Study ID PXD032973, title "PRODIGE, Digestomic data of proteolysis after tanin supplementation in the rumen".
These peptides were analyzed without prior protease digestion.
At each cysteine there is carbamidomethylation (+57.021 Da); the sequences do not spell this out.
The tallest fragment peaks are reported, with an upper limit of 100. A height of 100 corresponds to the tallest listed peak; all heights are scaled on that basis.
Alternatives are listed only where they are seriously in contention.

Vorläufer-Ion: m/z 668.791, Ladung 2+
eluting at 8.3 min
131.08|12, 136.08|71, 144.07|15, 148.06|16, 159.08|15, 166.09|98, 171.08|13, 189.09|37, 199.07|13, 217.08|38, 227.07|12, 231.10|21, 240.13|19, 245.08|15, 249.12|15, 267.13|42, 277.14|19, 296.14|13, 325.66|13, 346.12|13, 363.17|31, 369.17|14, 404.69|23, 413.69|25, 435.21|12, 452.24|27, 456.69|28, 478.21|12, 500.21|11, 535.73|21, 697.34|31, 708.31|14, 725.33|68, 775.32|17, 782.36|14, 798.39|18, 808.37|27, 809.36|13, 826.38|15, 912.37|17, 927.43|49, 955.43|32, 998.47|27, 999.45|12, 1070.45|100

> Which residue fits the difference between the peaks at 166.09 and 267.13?
A residue mass of 101.05, that of threonine (T), matches the observed gap of 101.04.

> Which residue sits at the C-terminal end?
F, that is, phenylalanine.

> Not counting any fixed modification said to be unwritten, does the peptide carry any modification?
The answer is no.

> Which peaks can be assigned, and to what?
- 131.08: a2+
- 159.08: b2+
- 166.09: y1+
- 189.09: internal DT-CO
- 199.07: internal DT-H2O
- 217.08: internal DT
- 227.07: internal ED-H2O
- 231.10: internal ET
- 245.08: internal ED
- 249.12: y2-H2O+
- 267.13: y2+
- 296.14: b3+
- 346.12: internal TED
- 363.17: b7++
- 404.69: b8-H2O++
- 413.69: b8++
- 435.21: b4-NH3+
- 452.24: b4+
- 478.21: b9++
- 535.73: b10++
- 697.34: a7+
- 708.31: b7-NH3+
- 725.33: b7+
- 798.39: a8+
- 808.37: b8-H2O+
- 826.38: b8+
- 927.43: a9+
- 955.43: b9+
- 1070.45: b10+

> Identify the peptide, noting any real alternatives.
- ASHRSGETEDTF - high